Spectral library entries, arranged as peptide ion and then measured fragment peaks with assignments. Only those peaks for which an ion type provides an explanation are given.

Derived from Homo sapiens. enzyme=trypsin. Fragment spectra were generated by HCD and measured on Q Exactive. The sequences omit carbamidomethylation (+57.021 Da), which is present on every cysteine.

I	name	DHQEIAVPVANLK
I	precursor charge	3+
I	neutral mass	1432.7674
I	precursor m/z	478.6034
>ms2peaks
110.07  63% <imm H>
129.10  93% <y1-H2O>
130.09  28% <y1-NH3>
147.11  64% <y1>
253.10  23% <b2>
260.20  54% <y2>
321.21  72% <y6(2+)>
445.29  31% <y4>
510.20  42% <b4>
544.36  27% <y5>
623.28  48% <b5>
641.41  100% <y6>
694.33  80% <b6>
Reliability: 0.99

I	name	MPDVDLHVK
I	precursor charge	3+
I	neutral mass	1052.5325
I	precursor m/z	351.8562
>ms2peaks
74.06  10% <y1(2+)>
84.08  39% <imm K-NH3>
86.10  100% <imm L/I>
104.05  88% <imm M>
110.07  51% <imm H>
129.10  29% <y1-H2O>
130.09  12% <y1-NH3>
147.12  28% <y1>
185.09  11% <PD-CO internal>
213.09  20% <PD internal>
246.18  9% <y2>
248.67  9% <y4(2+)>
251.15  16% <LH internal>
308.18  16% <y8(3+)>
383.25  10% <y3>
427.19  9% <PDVD internal>
461.76  10% <y8(2+)>
611.36  12% <y5>
710.44  9% <y6>
825.46  16% <y7>
Reliability: 0.99